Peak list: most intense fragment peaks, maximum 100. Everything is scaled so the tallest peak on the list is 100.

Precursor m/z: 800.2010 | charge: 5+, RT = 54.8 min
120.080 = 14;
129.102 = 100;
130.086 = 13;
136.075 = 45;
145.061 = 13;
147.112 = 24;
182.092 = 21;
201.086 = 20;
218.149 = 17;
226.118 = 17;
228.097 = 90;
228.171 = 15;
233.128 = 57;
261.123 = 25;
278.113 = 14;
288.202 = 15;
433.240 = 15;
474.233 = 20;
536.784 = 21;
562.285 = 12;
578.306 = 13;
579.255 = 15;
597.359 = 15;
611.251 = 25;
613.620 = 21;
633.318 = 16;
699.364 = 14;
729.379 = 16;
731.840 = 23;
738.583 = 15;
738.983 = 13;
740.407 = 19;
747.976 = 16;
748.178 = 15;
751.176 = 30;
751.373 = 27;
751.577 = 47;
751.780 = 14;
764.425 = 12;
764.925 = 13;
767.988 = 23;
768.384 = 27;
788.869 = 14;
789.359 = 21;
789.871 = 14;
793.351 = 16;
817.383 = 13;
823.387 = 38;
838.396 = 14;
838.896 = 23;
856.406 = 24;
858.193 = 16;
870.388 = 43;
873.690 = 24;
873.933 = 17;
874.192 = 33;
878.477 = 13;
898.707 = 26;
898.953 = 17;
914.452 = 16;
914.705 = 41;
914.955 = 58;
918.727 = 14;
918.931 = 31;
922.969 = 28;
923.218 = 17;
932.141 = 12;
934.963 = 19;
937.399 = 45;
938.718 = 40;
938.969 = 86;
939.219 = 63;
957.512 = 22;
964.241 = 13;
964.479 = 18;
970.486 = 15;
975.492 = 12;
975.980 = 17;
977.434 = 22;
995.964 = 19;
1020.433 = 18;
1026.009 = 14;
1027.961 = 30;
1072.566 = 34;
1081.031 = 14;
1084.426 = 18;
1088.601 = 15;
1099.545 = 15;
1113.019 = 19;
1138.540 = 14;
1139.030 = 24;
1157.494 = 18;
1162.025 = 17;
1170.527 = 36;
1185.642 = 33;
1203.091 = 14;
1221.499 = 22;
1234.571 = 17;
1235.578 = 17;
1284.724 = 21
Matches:
1. GSTPYGGVKLEDLIVKDGLTDVYNKIHM[+15.9949]GSC[+57.0215]AENTAK [0.99]
Cleavages seen: 21 of 36
From protein: Acetyl-CoA acetyltransferase, mitochondrial (ACAT1, P24752)
Order not shown by the fragments: G1-S2, P4-I14, G18-L19, K25-I26, G29-S30, N34-T35
Fragment assignments:
| m/z | ion |
|---|---|
| 147.112 | y1 |
| 218.149 | y2 |
| 433.240 | y4 |
| 562.285 | y5 |
| 633.318 | y6 |
| 793.351 | y7 |
| 937.399 | y9 |
| 1084.426 | y10 |
| 1221.499 | y11 |
| 611.251 | y11^2 |
| 731.840 | y13^2 |
| 788.869 | y14^2 |
| 870.388 | y15^2 |
| 613.620 | y16^3 |
| 977.434 | y17^2 |
| 1027.961 | y18^2 |
| 1113.019 | y20^2 |
| 1170.527 | y21^2 |
| 1234.571 | y22^2 |
| 823.387 | y22^3 |
| 856.406 | y23^3 |
| 751.176 | y34^5 |
| 145.061 | b2 |
| 129.102 | y1-H2O |
| 130.086 | y1-NH3 |
| 1020.433 | y10-CH4SO |
| 1157.494 | y11-CH4SO |
| 579.255 | y11-CH4SO^2 |
| 838.396 | y15-CH4SO^2 |
| 995.964 | y18-CH4SO^2 |
| 1162.025 | y21-NH3^2 |
| 228.097 | b3-H2O |
| 278.113 | internal YGG |
| 474.233 | internal PYGGV |
| 136.075 | immonium Y |
| 751.373 | y34^5 iso1 |
| 751.577 | y34^5 iso2 |
| 751.780 | y34^5 iso3 |
| 838.896 | y15-CH4SO^2 iso1 |

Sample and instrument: The sample was obtained from Homo sapiens. The peptides result from digestion with trypsin. Fragmentation: HCD.